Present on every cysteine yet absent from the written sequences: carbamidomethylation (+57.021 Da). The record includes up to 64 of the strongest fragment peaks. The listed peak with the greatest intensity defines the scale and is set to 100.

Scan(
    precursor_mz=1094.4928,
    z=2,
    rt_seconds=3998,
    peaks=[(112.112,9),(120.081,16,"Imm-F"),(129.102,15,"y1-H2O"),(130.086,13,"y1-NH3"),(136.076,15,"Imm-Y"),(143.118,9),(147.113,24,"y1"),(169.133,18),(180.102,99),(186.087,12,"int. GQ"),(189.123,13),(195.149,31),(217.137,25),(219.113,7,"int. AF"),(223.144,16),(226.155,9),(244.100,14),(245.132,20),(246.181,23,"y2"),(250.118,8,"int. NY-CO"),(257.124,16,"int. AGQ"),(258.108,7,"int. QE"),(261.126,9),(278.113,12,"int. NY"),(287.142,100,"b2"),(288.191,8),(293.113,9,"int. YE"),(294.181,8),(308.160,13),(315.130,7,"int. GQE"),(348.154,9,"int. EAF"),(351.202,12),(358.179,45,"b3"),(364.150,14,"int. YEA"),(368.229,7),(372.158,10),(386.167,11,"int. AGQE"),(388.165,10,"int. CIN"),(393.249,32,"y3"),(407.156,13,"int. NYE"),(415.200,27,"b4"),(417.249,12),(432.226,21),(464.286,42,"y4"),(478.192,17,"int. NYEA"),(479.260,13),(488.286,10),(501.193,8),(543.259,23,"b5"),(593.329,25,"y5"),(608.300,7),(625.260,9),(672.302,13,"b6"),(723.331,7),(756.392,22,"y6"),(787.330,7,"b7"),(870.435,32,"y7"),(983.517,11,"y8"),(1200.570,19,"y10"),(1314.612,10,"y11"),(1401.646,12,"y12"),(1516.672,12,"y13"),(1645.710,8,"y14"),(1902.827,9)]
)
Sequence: (+42.01)-LMAGQEDSNGCINYEAFVK - confident, 99%
Modifications: acetylation on the N-terminus | Error: +4.5 ppm | Intensity explained: 62% | Bonds covered: 16 of 18 | Measured neutral mass: 2186.971 Da

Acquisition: Sample organism: Homo sapiens. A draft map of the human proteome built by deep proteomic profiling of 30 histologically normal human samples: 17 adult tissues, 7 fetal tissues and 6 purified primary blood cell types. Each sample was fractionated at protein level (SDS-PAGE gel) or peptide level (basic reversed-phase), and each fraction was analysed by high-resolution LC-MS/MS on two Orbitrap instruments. The sample: clinical group: histologically normal; time: adult; material: heart; extract: SDS-PAGE gel protein fractionation; method: gel fractionation, LTQ Orbitrap Elite; fraction: 17. Fragmentation type: HCD.